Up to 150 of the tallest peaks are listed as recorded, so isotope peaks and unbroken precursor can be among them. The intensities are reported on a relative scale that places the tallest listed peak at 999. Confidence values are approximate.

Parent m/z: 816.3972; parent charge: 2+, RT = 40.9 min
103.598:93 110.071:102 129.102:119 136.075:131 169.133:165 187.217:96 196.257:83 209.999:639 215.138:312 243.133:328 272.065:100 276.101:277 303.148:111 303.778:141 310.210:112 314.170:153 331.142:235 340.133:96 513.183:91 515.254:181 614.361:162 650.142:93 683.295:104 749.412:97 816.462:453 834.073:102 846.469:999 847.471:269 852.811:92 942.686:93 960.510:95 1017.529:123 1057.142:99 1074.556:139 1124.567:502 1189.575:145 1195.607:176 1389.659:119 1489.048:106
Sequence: IEAEDGGNPPLFGSTK, almost certain, 99%
Modified residues: none
Mass error: -2.5 ppm
Matched intensity: 38%
Bond coverage: 8 of 15
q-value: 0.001
Protein match: Protocadherin-like protein (LOC116305383, A0A6P8IZC5)
Precursor neutral mass: 1630.780 Da
Order not shown by the fragments: I1-E2, P10-K16
Peaks accounted for: 129.102 is y1-H2O | 215.138 is a2 | 243.133 is b2 | 314.170 is b3 | 749.412 is y7 | 846.469 is y8 | 847.471 is y8 M+1 | 960.510 is y9 | 1017.529 is y10 | 1074.556 is y11 | 1189.575 is y12 | 1389.659 is y14

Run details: The sample was prepared from Actinia fragacea. Digestion: trypsin. Instrument = Q Exactive HF; fragmentation = HCD.